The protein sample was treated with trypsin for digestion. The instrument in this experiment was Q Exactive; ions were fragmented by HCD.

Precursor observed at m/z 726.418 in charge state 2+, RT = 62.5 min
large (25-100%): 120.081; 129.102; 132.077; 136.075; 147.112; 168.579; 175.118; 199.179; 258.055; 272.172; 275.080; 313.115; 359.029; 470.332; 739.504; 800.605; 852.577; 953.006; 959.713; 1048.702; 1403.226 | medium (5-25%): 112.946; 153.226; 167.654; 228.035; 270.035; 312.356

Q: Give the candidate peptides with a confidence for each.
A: NC[Carbamidomethyl]EPVIGLVPILK (0.99)

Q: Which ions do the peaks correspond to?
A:
  129.102 y1-H2O
  147.112 y1
  258.055 b2-NH3
  275.080 b2
  470.332 y4
  739.504 y7
  852.577 y8
  1048.702 y10

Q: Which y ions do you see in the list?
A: y1, y4, y7, y8 and y10.

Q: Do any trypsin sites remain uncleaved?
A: No.

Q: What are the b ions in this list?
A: b2.